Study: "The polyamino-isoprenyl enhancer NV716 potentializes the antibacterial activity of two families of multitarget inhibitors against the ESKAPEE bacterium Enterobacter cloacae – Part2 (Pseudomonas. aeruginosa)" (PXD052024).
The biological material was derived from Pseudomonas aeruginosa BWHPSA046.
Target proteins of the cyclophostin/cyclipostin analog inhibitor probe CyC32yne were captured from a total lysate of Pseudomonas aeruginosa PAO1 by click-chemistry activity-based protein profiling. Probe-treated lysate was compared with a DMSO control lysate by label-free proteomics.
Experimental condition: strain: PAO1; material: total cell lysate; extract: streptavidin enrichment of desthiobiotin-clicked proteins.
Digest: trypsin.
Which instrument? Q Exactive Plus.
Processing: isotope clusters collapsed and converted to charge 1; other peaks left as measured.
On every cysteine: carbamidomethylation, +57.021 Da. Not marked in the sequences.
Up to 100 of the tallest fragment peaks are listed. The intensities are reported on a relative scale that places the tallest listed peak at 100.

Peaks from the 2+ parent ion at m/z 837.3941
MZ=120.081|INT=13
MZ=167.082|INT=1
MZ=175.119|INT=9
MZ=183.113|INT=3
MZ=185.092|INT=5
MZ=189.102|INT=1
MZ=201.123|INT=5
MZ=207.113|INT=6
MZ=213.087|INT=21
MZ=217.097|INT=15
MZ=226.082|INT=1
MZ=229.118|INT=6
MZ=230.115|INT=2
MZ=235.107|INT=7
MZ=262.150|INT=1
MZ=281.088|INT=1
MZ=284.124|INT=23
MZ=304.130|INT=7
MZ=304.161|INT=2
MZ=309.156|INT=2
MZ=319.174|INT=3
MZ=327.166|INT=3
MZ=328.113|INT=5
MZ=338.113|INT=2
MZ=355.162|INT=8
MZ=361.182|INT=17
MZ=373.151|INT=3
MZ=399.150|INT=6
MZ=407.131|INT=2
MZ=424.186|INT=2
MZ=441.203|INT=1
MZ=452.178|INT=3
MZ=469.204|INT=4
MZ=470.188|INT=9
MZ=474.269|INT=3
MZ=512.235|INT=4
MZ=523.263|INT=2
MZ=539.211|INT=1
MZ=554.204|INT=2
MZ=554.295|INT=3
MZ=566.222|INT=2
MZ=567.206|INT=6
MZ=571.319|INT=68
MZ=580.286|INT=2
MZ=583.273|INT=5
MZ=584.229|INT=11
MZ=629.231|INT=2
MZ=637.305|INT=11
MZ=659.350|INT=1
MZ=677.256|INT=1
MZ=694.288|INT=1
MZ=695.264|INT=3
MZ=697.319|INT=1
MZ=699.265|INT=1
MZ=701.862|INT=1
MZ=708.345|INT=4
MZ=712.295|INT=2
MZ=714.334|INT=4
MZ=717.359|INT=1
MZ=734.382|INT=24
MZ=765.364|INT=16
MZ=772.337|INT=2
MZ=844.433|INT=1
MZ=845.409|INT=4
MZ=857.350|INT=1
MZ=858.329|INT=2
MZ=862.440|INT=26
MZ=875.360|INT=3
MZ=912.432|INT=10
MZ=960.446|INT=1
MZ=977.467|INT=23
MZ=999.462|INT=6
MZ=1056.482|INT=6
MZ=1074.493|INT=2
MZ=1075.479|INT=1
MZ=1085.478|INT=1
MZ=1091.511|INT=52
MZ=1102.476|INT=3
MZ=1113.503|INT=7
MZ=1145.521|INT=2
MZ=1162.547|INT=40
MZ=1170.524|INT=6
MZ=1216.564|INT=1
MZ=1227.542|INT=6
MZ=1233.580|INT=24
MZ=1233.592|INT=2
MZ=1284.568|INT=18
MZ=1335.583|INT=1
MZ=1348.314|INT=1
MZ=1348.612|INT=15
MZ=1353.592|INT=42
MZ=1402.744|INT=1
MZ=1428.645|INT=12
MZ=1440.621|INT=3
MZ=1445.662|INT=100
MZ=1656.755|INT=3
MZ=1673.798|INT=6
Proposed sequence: IDPDAANDQYPIGER 0.99
Calculated mass: 1672.7693 Da
Precursor error: +2.6 ppm
Explained intensity: 71%
Bonds covered: 13 of 14
Species: Pseudomonas aeruginosa
Peak assignments: y(1) (175.119) | internal-DP-CO (185.092) | a(2) (201.123) | internal-DP (213.087) | b(2) (229.118) | internal-PDA (284.124) | y(2) (304.161) | internal-DPD (328.113) | internal-PDAA (355.162) | y(3) (361.182) | internal-DPDA (399.150) | internal-PDAAN (469.204) | y(4) (474.269) | b(5) (512.235) | y(5)-NH3 (554.295) | y(5) (571.319) | b(6) (583.273) | internal-PDAAND (584.229) | b(7) (697.319) | y(13)-H2O++ (714.334) | y(6)-NH3 (717.359) | y(6) (734.382) | y(14)-NH3++ (772.337) | y(7)-H2O (844.433) | y(7)-NH3 (845.409) | y(7) (862.440) | y(8)-NH3 (960.446) | y(8) (977.467) | y(9)-NH3 (1074.493) | y(9) (1091.511) | y(10)-NH3 (1145.521) | y(10) (1162.547) | y(11)-NH3 (1216.564) | y(11) (1233.580) | y(12) (1348.612) | b(13)-NH3 (1353.592) | y(13)-NH3 (1428.645) | y(13) (1445.662)